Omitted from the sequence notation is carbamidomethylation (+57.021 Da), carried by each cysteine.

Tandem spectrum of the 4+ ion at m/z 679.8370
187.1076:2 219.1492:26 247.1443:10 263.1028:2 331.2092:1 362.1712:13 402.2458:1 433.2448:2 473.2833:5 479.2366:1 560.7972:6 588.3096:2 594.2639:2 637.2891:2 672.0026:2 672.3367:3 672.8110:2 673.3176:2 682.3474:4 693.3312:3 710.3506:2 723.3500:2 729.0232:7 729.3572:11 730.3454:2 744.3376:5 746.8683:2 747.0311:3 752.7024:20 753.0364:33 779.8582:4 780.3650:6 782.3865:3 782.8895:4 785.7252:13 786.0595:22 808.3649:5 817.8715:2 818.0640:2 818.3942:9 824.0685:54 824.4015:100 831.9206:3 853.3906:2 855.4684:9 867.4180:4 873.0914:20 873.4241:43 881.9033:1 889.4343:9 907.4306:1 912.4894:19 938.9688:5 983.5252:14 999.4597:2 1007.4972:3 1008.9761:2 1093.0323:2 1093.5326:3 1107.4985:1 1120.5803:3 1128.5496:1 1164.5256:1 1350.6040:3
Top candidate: VFDVAGNHVDVAEGWHAGPGIDAAGVR (confident, 99%)
Mods: none
Chemical formula: C120H178N36O37
Calculated monoisotopic mass: 2715.3154 Da
Intensity explained: 87%
Source protein: Putative short-chain type dehydrogenase/reductase (FEAC_14920, A0A0D8FTW6)
Location: 249-275
Organism: Ferrimicrobium acidiphilum
Neutral mass: 2715.319 Da
Stretches of unproven order: G6-N7, G14-W15, P19-I21, G25-R27
Fragment ions:
mz,ion
824.4015,y25^3 iso1
824.0685,y25^3
873.4241,y26^3 iso1
753.0364,y23^3 iso1
219.1492,a2
786.0595,y24^3 iso1
873.0914,y26^3
752.7024,y23^3
912.4894,y10
983.5252,y11
362.1712,b3
785.7252,y24^3
729.3572,y22^3 iso1
247.1443,b2
889.4343,y18^2
855.4684,y9
729.0232,y22^3
560.7972,y12^2
938.9688,y19^2
473.2833,y5
682.3474,y14^2
782.8895,y16^2 iso1
782.3865,y16^2
672.3367,y20^3 iso1
1120.5803,y12
1007.4972,y20^2
831.9206,y17^2
1093.5326,y22^2 iso1
588.3096,y6
672.0026,y20^3
746.8683,y15^2
999.4597,b20-18^2
263.1028,int(FD)
710.3506,b21^3
1093.0323,y22^2
402.2458,y4
1128.5496,y23^2
331.2092,y3

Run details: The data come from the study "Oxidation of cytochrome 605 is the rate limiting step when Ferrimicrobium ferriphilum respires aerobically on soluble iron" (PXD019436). The material is from Ferrimicrobium acidiphilum DSM 19497. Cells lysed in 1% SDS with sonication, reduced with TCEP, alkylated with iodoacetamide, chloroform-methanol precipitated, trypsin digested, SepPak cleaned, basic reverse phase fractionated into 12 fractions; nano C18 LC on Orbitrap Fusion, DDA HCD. Experimental condition: run type: fraction series; strain: DSM 19497; material: cells; fraction: basic reverse phase fraction 11. Digestion enzyme: trypsin. Instrument: Orbitrap Fusion, HCD.